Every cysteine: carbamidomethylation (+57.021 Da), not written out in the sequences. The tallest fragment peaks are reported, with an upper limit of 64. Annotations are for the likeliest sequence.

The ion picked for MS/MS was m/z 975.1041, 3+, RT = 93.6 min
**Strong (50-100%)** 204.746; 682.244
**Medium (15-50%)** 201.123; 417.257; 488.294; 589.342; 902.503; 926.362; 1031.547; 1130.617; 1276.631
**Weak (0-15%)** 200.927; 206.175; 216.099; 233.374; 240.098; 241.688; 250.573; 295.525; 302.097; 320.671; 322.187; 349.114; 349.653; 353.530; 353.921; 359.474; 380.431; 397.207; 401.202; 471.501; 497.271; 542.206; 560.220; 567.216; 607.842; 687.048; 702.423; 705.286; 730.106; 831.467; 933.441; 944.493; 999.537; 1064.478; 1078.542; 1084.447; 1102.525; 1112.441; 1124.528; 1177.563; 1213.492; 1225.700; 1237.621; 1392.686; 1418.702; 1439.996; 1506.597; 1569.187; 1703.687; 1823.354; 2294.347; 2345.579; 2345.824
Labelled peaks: {"y4": 417.257, "y5": 488.294, "y6": 589.342, "y7": 702.423, "y8": 831.467, "y9": 902.503, "y10": 1031.547, "y11": 1130.617, "y13": 1418.702, "b3": 302.097, "b5": 567.216, "b6": 682.244, "b8": 926.362, "b9": 1112.441, "b10": 1213.492, "a9": 1084.447}
ID: DDAQHDPFWTYEQCVEAELTAGGRK
Reliability: 0.99
Precursor error: +0.9 ppm | Share of listed intensity explained: 37% | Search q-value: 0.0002 | Observed mass: 2922.290 Da

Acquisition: Enzymatic digestion was performed using trypsin. Mass spectrometer: Q Exactive.